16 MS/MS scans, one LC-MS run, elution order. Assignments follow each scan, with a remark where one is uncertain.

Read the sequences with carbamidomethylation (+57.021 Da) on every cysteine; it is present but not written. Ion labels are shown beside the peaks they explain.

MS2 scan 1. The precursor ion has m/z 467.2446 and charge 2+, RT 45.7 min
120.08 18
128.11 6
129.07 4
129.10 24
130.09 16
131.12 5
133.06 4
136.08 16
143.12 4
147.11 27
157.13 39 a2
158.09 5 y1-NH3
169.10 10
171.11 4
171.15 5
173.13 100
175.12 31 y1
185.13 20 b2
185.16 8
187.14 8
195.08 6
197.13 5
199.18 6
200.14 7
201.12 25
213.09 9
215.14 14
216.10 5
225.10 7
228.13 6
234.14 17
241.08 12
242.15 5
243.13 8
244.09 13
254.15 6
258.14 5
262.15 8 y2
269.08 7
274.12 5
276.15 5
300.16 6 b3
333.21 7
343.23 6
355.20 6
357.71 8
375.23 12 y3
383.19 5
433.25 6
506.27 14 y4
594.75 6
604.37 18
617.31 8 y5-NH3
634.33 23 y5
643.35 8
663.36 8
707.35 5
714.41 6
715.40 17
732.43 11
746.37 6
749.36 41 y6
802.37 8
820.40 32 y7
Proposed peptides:
1. LADQMISR (prob. 0.99)
Modifications: none | Calculated mass: 932.4750 Da | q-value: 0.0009

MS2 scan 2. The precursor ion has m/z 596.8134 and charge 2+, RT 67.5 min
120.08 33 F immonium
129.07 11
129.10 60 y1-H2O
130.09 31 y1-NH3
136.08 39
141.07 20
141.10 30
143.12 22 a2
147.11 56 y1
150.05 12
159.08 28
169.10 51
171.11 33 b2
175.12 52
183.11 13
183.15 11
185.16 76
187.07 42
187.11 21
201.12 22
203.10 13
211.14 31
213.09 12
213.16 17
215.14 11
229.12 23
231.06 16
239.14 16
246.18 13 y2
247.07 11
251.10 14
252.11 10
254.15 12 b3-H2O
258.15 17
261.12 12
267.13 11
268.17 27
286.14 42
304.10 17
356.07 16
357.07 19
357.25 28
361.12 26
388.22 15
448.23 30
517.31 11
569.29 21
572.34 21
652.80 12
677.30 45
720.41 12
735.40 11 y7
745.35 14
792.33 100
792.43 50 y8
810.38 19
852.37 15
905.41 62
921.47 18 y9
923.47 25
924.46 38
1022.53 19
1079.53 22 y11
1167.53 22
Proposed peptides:
1. LGTEGGEGFVVK (prob. 0.99)
Modifications: none | Calculated mass: 1191.6136 Da | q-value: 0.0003

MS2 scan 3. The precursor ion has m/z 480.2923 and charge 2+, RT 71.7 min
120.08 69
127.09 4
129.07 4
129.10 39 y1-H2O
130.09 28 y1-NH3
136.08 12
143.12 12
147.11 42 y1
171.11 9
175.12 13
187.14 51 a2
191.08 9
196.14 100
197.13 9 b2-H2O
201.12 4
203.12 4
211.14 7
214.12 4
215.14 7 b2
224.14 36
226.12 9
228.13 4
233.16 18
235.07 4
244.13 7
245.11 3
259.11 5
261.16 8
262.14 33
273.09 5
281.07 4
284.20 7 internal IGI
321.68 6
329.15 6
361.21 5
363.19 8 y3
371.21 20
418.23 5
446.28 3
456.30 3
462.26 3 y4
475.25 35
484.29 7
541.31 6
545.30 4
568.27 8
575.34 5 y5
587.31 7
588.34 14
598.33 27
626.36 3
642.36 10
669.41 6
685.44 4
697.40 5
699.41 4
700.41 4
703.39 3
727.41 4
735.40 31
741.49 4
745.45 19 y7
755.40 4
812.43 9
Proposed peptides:
1. TIGILVSEK (prob. 0.98)
Modifications: none | Calculated mass: 958.5699 Da | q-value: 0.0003

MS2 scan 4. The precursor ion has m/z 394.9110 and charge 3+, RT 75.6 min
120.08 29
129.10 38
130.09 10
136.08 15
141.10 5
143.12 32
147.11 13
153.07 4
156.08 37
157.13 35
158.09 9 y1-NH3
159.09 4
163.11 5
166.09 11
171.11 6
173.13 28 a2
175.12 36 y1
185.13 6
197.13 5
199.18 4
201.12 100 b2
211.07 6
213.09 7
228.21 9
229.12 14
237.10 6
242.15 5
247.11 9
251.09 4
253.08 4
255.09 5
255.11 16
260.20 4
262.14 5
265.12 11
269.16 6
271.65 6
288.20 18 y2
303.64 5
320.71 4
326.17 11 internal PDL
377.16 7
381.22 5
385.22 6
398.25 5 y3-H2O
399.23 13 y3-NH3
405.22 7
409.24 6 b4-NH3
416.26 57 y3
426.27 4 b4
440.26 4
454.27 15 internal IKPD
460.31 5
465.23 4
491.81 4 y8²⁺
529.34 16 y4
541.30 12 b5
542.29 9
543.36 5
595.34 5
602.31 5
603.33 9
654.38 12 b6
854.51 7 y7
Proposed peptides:
1. SIKPDLIQLR (prob. 0.99)
Modifications: none | Calculated mass: 1181.7132 Da | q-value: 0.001

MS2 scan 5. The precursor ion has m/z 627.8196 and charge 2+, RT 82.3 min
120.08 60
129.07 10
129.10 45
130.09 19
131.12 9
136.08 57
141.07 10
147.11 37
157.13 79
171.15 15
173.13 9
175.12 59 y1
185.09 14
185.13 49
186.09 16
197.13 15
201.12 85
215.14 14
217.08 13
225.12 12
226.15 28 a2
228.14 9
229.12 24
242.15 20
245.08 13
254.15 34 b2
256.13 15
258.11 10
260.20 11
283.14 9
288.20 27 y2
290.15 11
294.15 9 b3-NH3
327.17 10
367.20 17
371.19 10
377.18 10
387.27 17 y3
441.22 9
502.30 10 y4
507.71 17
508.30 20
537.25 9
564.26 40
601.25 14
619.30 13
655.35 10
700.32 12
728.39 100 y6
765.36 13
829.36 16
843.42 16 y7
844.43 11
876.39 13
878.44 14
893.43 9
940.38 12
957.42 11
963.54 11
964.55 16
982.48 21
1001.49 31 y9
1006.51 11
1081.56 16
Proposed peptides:
1. [Delta:H(2)C(2)]-LNGTDPEDVIR (prob. 0.85)
2. anything else (prob. 0.15)
Modifications: an acetaldehyde adduct on the N-terminus | Calculated mass: 1253.6252 Da | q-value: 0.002

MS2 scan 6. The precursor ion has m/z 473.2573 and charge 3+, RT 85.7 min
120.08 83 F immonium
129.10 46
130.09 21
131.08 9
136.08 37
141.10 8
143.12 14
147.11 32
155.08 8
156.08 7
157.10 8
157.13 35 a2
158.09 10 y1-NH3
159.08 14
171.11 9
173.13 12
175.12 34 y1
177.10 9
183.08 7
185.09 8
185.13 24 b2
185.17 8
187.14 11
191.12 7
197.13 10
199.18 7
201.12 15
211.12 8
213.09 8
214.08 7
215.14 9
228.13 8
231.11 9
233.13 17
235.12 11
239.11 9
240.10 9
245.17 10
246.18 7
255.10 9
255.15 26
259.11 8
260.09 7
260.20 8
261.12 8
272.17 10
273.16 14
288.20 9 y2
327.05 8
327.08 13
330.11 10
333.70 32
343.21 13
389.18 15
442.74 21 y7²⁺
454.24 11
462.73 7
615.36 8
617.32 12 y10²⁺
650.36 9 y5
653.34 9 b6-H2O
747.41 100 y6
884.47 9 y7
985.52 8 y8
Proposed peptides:
1. LAFTTHPSQFLR (prob. 0.99)
Modifications: none | Calculated mass: 1416.7514 Da | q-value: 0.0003

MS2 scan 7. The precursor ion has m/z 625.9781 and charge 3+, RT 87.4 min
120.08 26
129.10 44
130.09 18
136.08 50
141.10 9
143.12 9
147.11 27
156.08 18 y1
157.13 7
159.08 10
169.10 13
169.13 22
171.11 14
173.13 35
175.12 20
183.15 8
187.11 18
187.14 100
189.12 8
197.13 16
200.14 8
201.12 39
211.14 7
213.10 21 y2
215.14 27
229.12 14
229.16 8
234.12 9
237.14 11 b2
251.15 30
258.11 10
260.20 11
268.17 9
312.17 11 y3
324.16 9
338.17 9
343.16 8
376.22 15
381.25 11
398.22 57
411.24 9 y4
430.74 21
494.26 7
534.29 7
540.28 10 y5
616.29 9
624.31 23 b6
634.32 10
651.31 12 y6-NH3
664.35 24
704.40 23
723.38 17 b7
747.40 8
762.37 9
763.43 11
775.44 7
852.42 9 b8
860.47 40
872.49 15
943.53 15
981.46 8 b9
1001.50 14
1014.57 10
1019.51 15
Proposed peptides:
1. HVTTQGVEENIQEVVGH (prob. 0.90)
Modifications: none | Calculated mass: 1874.9123 Da | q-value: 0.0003

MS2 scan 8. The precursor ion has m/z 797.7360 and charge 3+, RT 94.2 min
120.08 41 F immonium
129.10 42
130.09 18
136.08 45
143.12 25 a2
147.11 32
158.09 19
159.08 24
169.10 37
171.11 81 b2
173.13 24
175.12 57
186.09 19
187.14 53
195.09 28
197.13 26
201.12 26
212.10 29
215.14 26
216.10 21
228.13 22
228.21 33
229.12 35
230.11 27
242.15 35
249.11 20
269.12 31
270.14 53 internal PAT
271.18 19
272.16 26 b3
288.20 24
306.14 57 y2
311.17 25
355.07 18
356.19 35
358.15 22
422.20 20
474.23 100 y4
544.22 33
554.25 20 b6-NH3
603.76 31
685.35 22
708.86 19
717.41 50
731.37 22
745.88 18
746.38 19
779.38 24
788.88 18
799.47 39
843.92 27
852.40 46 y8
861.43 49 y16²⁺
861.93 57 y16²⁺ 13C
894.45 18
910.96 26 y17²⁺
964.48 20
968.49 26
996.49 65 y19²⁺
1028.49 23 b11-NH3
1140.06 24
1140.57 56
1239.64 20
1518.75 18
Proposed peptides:
1. IGTQGNVNFGGRPQLPGSHPATW (prob. 0.90)
Modifications: none | Calculated mass: 2390.1880 Da | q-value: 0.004

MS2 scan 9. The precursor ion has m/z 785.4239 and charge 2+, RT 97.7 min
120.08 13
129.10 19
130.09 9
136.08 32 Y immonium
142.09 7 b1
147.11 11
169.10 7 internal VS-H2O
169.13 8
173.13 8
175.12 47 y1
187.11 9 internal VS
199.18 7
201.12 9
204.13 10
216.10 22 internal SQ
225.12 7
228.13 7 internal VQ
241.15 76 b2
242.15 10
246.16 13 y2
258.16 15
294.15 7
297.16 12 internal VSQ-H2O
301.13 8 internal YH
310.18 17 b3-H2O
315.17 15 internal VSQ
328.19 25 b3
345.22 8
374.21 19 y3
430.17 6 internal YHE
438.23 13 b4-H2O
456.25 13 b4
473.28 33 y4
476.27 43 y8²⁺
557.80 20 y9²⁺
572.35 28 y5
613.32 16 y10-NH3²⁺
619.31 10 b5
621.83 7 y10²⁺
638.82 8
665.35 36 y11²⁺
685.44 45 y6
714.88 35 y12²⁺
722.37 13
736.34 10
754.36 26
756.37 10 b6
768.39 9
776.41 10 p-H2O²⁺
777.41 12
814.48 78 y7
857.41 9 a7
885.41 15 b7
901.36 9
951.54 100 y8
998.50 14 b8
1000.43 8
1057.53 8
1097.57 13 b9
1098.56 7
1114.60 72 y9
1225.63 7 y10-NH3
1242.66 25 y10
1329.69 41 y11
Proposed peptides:
1. [Acetyl]-VVSQYHELVVQAR (prob. 0.90)
Modifications: acetylation on the N-terminus | Calculated mass: 1568.8311 Da | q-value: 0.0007

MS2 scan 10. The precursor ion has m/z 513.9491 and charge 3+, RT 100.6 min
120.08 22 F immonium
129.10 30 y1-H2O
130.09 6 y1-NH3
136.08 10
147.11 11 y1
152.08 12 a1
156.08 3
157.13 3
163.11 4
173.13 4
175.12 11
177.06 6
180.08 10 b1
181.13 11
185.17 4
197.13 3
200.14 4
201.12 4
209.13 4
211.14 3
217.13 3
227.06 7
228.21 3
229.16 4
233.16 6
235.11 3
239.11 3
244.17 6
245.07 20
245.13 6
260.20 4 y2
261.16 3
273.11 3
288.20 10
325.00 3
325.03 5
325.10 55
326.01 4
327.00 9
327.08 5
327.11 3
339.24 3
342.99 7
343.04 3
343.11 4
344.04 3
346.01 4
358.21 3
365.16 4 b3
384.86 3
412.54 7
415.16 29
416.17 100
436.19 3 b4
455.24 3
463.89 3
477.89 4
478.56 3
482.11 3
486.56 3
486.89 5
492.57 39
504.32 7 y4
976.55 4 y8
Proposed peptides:
1. [Acetyl]-HANAKPFEVPFLK (prob. 0.40)
2. anything else (prob. 0.60)

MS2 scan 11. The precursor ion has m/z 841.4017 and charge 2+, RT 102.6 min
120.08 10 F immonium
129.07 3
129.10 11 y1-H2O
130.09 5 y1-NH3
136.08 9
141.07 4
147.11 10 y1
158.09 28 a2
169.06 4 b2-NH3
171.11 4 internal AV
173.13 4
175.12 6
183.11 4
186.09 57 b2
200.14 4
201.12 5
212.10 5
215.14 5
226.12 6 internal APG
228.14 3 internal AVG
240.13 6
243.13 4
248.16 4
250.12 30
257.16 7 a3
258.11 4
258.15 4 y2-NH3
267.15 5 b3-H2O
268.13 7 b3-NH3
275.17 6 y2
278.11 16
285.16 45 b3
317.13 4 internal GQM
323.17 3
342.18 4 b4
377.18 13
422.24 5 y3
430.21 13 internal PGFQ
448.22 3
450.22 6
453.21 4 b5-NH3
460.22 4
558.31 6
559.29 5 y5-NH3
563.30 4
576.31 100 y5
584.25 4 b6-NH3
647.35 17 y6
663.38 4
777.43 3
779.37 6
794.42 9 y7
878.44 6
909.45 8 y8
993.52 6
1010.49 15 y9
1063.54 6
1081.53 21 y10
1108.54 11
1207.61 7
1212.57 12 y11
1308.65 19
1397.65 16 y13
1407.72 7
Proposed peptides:
1. NAVGQMATDFAPGFQK (prob. 0.99)
Modifications: none | Calculated mass: 1680.7930 Da | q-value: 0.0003

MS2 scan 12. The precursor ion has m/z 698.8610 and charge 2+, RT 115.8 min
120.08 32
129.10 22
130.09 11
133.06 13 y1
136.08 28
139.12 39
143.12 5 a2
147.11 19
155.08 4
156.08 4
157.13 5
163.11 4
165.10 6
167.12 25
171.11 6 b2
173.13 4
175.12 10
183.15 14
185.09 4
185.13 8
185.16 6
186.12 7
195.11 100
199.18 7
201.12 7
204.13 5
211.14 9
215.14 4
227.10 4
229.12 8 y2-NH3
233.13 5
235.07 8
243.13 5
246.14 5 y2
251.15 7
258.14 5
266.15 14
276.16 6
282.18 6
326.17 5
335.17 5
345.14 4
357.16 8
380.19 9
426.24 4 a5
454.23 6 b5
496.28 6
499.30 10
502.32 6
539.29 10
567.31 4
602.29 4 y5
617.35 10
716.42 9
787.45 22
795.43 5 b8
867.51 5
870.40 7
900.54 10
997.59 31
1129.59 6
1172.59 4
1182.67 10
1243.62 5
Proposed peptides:
1. VAGPEVLEPMQLN (prob. 0.85)
2. anything else (prob. 0.15)
Modifications: none | Calculated mass: 1395.7068 Da | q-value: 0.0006

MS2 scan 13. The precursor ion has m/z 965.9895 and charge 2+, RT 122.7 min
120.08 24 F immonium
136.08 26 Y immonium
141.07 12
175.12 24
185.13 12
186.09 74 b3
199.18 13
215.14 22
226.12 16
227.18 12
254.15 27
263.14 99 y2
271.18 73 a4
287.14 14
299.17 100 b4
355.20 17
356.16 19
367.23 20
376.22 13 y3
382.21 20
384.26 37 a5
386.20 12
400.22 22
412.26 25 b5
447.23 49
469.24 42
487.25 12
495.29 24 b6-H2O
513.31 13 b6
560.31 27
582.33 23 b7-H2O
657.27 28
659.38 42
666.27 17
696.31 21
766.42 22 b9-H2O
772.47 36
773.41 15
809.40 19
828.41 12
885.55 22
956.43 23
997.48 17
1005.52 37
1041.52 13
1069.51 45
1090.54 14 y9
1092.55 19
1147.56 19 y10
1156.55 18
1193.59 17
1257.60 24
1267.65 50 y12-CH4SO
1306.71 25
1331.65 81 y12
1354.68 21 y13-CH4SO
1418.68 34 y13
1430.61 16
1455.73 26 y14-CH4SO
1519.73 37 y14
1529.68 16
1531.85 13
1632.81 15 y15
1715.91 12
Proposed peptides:
1. GGALLTSPSGPGYHIM[Oxidation]LPF (prob. 0.98)
Modifications: oxidation on M16 | Calculated mass: 1929.9659 Da | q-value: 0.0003

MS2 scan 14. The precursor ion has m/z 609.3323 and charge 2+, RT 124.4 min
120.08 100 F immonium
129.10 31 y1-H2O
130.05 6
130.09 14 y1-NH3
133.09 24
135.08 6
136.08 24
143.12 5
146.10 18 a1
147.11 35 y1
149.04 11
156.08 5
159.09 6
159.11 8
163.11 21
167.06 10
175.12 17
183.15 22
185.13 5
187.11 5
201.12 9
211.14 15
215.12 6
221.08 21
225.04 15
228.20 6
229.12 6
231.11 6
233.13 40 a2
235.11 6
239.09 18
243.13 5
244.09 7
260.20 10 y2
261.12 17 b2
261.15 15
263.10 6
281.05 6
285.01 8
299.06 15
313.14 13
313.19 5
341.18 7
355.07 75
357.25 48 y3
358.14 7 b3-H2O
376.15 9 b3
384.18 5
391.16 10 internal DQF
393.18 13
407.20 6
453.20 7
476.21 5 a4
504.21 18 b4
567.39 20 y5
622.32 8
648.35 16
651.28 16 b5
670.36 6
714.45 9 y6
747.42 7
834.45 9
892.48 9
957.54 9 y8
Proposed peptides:
1. [Delta:H(2)C(2)]-FSDQFPLPLK (prob. 0.85)
2. anything else (prob. 0.15)
Modifications: an acetaldehyde adduct on the N-terminus | Calculated mass: 1216.6492 Da | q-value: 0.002

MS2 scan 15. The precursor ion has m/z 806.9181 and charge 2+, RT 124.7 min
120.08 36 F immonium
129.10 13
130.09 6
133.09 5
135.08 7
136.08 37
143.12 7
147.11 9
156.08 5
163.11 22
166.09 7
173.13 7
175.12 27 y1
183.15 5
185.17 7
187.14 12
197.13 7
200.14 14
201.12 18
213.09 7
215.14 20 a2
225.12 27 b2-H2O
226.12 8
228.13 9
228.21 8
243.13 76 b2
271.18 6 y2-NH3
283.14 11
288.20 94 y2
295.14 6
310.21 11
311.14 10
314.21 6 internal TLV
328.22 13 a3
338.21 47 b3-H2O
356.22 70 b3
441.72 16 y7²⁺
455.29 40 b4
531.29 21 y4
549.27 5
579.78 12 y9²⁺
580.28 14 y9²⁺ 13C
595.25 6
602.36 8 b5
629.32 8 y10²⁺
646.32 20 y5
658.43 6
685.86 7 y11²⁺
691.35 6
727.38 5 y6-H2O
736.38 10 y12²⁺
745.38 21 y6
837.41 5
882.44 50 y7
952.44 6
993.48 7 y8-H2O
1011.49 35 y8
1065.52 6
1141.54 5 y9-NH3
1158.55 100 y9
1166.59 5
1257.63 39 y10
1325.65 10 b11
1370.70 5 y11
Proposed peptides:
1. [Acetyl]-VTLVFEHVDQDLR (prob. 0.90)
Modifications: acetylation on the N-terminus | Calculated mass: 1611.8257 Da | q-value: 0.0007

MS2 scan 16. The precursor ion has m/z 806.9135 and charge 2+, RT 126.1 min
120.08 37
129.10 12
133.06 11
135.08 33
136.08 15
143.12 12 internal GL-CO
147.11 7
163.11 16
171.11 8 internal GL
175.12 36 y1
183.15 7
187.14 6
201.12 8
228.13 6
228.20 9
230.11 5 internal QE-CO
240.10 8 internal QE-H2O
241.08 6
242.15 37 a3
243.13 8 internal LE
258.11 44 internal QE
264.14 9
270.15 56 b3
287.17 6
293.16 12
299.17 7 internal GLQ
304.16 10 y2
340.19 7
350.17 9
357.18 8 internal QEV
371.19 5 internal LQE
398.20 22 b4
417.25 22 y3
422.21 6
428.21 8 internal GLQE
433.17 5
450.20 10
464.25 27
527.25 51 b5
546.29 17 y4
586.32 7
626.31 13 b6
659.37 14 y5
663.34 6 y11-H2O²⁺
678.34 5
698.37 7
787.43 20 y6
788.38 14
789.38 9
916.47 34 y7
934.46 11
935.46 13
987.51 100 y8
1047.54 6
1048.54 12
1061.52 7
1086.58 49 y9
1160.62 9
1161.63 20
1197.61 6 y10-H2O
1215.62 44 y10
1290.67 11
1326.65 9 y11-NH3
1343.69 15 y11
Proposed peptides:
1. [Acetyl]-GGLQEVAEQLELER (prob. 0.90)
Modifications: acetylation on the N-terminus | Calculated mass: 1611.8104 Da | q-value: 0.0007

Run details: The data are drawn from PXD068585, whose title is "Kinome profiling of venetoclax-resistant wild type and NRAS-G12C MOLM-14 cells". Species of origin: Homo sapiens. Experimental condition: strain: MOLM-14; material: cells; genotype: NRAS G12C; extract: multiplexed kinase inhibitor bead enrichment. Enzyme used for proteolysis: trypsin. Spectra from Q Exactive HF, fragmentation method HCD.